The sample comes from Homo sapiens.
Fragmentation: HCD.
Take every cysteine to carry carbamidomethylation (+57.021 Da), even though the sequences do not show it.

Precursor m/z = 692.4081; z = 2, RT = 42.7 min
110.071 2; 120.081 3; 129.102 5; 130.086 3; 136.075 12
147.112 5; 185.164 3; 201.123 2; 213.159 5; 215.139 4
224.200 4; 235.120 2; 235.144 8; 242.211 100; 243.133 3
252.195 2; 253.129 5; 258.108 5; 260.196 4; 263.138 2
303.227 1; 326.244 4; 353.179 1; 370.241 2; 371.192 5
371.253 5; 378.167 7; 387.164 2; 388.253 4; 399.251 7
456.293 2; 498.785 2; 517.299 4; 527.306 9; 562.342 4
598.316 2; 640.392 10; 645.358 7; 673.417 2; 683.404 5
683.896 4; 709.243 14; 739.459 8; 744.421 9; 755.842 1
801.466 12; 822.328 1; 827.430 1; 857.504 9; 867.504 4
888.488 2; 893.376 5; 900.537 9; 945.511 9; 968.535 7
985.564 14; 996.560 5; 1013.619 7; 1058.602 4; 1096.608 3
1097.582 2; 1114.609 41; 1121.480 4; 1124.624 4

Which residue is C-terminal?
Lysine, symbol K.

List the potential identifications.
RLEQLVQEQLK [good, 90%]

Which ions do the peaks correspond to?
147.112 (y1) | 260.196 (y2) | 388.253 (y3) | 517.299 (y4) | 645.358 (y5) | 744.421 (y6) | 857.504 (y7) | 985.564 (y8) | 1114.609 (y9) | 739.459 (b6) | 867.504 (b7) | 996.560 (b8) | 498.785 (b8^2+) | 1124.624 (b9) | 129.102 (y1-H2O) | 130.086 (y1-NH3) | 968.535 (y8-NH3) | 1096.608 (y9-H2O) | 1097.582 (y9-NH3) | 683.404 (parent-H2O^2+) | 683.896 (parent-NH3^2+) | 353.179 (internal-LEQ-H2O) | 371.192 (internal-LEQ)

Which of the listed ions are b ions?
b6, b7, b8 and b9.

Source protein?
Bcl-2-like protein 12 (BCL2L12, Q9HB09), residues 97 to 107.

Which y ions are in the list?
y1, y2, y3, y4, y5, y6, y7, y8 and y9.